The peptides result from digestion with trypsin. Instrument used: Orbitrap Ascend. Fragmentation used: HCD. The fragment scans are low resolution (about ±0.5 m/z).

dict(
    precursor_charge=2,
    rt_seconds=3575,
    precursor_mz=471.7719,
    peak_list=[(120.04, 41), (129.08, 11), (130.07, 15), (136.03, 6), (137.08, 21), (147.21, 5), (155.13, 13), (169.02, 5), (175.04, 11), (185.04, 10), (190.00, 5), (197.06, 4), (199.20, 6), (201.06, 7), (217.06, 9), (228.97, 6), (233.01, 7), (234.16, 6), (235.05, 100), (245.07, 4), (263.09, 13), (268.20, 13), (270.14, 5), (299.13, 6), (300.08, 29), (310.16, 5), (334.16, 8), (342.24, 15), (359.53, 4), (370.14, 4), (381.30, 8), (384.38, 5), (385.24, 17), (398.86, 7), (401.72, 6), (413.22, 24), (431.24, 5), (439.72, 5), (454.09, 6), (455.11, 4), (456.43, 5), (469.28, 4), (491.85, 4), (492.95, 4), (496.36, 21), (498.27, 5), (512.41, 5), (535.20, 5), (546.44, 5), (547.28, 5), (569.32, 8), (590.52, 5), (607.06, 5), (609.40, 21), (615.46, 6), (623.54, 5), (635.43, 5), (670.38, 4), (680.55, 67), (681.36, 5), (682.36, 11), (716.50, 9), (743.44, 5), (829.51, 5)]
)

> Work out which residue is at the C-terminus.
K, lysine.

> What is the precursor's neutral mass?
In daltons, 941.529, from (m/z − 1.00728) × 2.

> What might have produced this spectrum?
DFAIDIIK(+8)
Reliability: almost certain, 99%
Lower-ranked matches: -

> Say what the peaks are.
Imm-F 120.04
y1-H2O 137.08
y1 155.13
a2 235.05
b2-H2O 245.07
b2 263.09
y2 268.20
b3 334.16
y3 381.30
y4 496.36
y5 609.40
y6 680.55
y6 13C 681.36

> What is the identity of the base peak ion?
For m/z 235.05, the assignment is a2: the first 2 residues (DF), charge 1+, minus CO.

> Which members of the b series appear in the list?
b2 and b3.

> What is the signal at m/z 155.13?
m/z 155.13 represents y1, namely the last residue (K), charge 1+.

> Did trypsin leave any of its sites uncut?
Zero.